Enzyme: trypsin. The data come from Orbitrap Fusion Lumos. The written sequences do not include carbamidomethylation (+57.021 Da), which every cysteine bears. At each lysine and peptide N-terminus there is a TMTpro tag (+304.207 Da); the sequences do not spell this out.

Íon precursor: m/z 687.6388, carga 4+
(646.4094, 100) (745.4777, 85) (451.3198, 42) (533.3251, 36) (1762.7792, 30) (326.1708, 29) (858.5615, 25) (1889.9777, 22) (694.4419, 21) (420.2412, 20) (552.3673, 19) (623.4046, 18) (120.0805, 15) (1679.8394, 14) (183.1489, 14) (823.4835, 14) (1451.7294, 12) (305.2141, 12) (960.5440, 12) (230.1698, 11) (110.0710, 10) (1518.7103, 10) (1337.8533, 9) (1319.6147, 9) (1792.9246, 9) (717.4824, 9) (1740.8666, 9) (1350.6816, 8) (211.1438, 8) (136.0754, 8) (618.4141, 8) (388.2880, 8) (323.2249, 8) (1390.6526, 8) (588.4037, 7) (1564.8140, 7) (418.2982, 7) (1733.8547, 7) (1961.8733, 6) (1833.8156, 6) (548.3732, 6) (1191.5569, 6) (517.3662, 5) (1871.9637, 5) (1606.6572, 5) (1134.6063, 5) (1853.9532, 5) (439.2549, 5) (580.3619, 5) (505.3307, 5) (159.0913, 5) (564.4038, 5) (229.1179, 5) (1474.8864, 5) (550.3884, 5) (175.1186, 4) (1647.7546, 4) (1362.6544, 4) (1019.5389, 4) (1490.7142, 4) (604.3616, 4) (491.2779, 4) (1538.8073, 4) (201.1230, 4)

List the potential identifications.
DILVLPLDLTDTSSHEAATK
Probability correct: 0.99

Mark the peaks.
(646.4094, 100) [b3] (745.4777, 85) [b4] (451.3198, 42) [y1] (533.3251, 36) [b2] (1762.7792, 30) [?] (326.1708, 29) [internal PLD] (858.5615, 25) [b5] (1889.9777, 22) [y15] (694.4419, 21) [y4] (420.2412, 20) [b1] (552.3673, 19) [y2] (623.4046, 18) [y3] (120.0805, 15) [?] (1679.8394, 14) [y13] (183.1489, 14) [internal LP-CO] (823.4835, 14) [y5] (1451.7294, 12) [y11] (305.2141, 12) [whole tag] (960.5440, 12) [y6] (230.1698, 11) [?] (110.0710, 10) [Imm-H] (1518.7103, 10) [?] (1337.8533, 9) [?] (1319.6147, 9) [?] (1792.9246, 9) [y14] (717.4824, 9) [a4] (1740.8666, 9) [?] (1350.6816, 8) [y10] (211.1438, 8) [internal LP] (136.0754, 8) [?] (618.4141, 8) [a3] (388.2880, 8) [?] (323.2249, 8) [?] (1390.6526, 8) [?] (588.4037, 7) [?] (1564.8140, 7) [y12] (418.2982, 7) [?] (1733.8547, 7) [?] (1961.8733, 6) [?] (1833.8156, 6) [?] (548.3732, 6) [?] (1191.5569, 6) [?] (517.3662, 5) [?] (1871.9637, 5) [y15-H2O] (1606.6572, 5) [?] (1134.6063, 5) [y8] (1853.9532, 5) [?] (439.2549, 5) [internal LPLD] (580.3619, 5) [?] (505.3307, 5) [a2] (159.0913, 5) [?] (564.4038, 5) [?] (229.1179, 5) [internal LD] (1474.8864, 5) [?] (550.3884, 5) [?] (175.1186, 4) [?] (1647.7546, 4) [?] (1362.6544, 4) [?] (1019.5389, 4) [?] (1490.7142, 4) [?] (604.3616, 4) [?] (491.2779, 4) [?] (1538.8073, 4) [?] (201.1230, 4) [internal LD-CO]